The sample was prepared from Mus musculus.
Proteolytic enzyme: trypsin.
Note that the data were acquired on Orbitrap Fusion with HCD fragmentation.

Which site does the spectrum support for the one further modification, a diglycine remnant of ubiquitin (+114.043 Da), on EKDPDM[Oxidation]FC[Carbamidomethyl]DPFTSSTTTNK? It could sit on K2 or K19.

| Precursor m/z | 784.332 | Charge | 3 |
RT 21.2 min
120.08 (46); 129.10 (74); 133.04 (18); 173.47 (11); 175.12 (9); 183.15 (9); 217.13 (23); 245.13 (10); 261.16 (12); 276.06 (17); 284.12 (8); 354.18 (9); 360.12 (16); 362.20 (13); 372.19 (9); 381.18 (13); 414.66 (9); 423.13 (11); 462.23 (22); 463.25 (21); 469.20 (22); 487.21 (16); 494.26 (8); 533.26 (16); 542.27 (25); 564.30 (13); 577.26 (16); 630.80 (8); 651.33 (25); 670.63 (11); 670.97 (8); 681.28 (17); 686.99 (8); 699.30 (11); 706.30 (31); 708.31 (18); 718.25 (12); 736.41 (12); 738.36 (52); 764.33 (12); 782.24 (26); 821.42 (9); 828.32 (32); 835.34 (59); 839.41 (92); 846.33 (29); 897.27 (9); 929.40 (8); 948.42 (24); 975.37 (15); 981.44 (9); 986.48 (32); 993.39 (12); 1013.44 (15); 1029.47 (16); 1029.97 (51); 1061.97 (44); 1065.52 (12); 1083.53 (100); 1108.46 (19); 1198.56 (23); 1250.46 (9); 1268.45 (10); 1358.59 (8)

It sits on K2: EK[GG]DPDM[Oxidation]FC[Carbamidomethyl]DPFTSSTTTNK. The ions y(7) at 738.36, y(8) at 839.41 and y(10) at 1083.53 fit K2 and not K19.

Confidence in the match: confident, 99%
Fragment assignments: 120.08 is imm(F), 129.10 is y(1)-H2O, 133.04 is imm(C(cam)), 217.13 is internal-PF-CO, 245.13 is internal-PF, 261.16 is y(2), 276.06 is internal-C[Carbamidomethyl]D, 284.12 is b(4)-NH3^2, 354.18 is b(2)-H2O, 362.20 is y(3), 372.19 is b(2), 414.66 is b(6)-H2O^2, 423.13 is internal-FC[Carbamidomethyl]D, 463.25 is y(4), 469.20 is b(3)-H2O, 487.21 is b(3), 533.26 is y(10)-H2O^2, 542.27 is y(10)^2, 564.30 is y(5), 651.33 is y(6), 681.28 is b(5)-H2O, 699.30 is b(5), 738.36 is y(7), 828.32 is b(6)-H2O, 839.41 is y(8), 846.33 is b(6), 929.40 is b(7)-CH4SO, 986.48 is y(9), 993.39 is b(7), 1065.52 is y(10)-H2O, 1083.53 is y(10), 1198.56 is y(11), 1268.45 is b(9), 1358.59 is y(12)